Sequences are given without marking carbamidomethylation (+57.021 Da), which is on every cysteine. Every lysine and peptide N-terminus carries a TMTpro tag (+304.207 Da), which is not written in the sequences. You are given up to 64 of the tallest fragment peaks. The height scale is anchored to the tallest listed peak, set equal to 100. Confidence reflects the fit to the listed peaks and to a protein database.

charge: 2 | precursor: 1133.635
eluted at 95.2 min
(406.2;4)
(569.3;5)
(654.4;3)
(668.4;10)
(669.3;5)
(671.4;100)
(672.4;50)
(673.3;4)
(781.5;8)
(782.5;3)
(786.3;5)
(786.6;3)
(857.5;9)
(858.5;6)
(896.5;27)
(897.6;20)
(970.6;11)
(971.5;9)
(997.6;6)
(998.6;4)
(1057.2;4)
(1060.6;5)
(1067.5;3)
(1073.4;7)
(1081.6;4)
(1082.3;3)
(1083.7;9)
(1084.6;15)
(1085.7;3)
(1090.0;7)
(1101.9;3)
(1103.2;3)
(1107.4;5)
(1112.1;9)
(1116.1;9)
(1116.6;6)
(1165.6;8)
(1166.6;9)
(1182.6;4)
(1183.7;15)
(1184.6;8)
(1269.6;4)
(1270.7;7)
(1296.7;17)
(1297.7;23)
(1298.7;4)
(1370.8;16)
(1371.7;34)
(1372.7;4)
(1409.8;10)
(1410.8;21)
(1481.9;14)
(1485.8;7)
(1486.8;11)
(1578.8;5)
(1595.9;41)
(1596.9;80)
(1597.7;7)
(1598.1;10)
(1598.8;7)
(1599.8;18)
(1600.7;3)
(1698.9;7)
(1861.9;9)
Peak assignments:
- 671.4: y6
- 786.6: y7
- 857.5: y8
- 970.6: y9
- 1083.7: y10
- 1182.6: y11
- 1269.6: y12
- 1370.8: y13
- 1485.8: y14
- 406.2: b1
- 569.3: b2
- 668.4: b3
- 781.5: b4
- 896.5: b5
- 997.6: b6
- 1084.6: b7
- 1183.7: b8
- 1296.7: b9
- 1409.8: b10
- 1595.9: b12
- 654.4: y6-NH3
- 1067.5: b7-NH3
- 1165.6: b8-H2O
- 1578.8: b12-NH3
- 669.3: b3 13C
- 672.4: y6 13C
- 782.5: b4 13C
- 858.5: y8 13C
- 897.6: b5 13C
- 971.5: y9 13C
- 998.6: b6 13C
- 1085.7: b7 13C
- 1184.6: b8 13C
Sequence: TYVLDTSVLLADPNALTR
Estimated confidence: 0.99
Modified residues: only the fixed ones; Chemical formula: C95[13C]7H169N23[15N]2O32; Theoretical neutral mass: 2265.2541 Da; Intensity explained: 57%; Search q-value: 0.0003; Protein match: Protein PhoH2 (KY5_5154, A0A291QEY8); Residues: 70-87; Observed mass: 2265.255 Da; Order not shown by the fragments: P13-R18

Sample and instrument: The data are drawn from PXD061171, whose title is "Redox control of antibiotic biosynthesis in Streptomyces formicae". Origin (species): Streptomyces formicae. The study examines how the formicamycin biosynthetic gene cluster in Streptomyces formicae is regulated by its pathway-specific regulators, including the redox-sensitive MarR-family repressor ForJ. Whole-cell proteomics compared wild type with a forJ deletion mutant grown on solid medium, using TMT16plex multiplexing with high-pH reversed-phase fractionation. Peptides were generated by digestion with trypsin. Note that the data were acquired on Orbitrap Eclipse with CID fragmentation. Fragment m/z values are accurate only to about 0.5.